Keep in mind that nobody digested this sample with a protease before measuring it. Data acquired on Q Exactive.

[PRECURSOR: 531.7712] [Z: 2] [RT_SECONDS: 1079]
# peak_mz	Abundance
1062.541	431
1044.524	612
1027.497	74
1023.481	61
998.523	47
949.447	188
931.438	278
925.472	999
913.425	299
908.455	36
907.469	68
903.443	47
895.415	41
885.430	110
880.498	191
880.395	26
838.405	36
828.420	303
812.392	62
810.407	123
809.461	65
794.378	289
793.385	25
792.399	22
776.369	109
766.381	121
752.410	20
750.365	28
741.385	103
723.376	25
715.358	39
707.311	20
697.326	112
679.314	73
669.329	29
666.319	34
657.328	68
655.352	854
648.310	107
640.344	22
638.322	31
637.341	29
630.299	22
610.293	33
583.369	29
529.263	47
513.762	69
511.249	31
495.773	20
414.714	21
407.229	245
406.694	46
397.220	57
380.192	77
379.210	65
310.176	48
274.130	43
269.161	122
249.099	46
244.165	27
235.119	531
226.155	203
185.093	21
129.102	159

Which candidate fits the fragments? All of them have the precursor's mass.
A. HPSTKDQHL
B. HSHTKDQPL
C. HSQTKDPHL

Best fit: A
Matched b and y ions per candidate: 11 for A, 2 for B and 5 for C.

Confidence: high
Assignments: int(PS) 185.093; b2 235.119; y2 269.161; y3-H2O 379.210; y3-NH3 380.192; y3 397.220; y7²⁺ 414.714; int(PSTKD) 529.263; a6 638.322; y5 640.344; b6-H2O 648.310; b6 666.319; y6-H2O 723.376; y6 741.385; a7 766.381; b7-H2O 776.369; b7 794.378; y7-H2O 810.407; y7 828.420; a8 903.443; y8-H2O 907.469; b8-H2O 913.425; y8 925.472; b8 931.438